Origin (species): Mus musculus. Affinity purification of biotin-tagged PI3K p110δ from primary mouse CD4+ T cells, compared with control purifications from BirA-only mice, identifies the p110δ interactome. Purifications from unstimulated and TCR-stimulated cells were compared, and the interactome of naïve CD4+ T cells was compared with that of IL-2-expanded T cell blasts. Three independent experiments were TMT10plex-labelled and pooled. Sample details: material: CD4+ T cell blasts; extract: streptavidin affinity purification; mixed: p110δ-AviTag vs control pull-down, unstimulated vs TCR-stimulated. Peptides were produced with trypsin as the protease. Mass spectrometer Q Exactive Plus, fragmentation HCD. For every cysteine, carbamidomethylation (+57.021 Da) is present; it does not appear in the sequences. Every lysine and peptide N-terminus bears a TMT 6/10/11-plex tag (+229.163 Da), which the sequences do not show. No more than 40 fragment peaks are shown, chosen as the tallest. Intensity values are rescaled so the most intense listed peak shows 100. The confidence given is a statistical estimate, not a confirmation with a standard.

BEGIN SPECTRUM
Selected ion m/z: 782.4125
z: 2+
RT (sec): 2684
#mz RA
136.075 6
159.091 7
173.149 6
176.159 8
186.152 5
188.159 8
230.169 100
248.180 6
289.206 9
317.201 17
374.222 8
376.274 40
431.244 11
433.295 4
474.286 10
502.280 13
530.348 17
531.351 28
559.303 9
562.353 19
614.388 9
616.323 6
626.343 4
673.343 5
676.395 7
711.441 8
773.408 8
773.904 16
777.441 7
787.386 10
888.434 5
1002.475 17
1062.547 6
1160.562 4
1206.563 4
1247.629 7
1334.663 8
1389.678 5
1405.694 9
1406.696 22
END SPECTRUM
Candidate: SGGAGGGNTNWK
How sure: 99%
Molecular formula: C61[13C]8H108N18[15N]2O21
Precursor mass error: -6.6 ppm
Explained intensity: 68%
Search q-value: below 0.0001
Protein: Replication protein A 70 kDa DNA-binding subunit (Rpa1, Q8VEE4)
Residues: 441-452
Species: Mus musculus
Precursor neutral mass: 1562.810 Da
Order not fixed by the main ion series: none
Ion assignments:
m/z 230.169: whole tag
m/z 376.274: y_1
m/z 562.353: y_2
m/z 317.201: b_1
m/z 1002.475: b_10
m/z 773.904: prec-NH3++
m/z 502.280: b_4
m/z 431.244: b_3
m/z 787.386: b_8
m/z 474.286: a_4
m/z 289.206: a_1
m/z 559.303: b_5
m/z 374.222: b_2
m/z 773.408: prec-H2O++
m/z 1247.629: y_11
m/z 777.441: y_4
m/z 159.091: W immonium
m/z 676.395: y_3
m/z 1062.547: y_8
m/z 616.323: b_6
m/z 888.434: b_9
m/z 673.343: b_7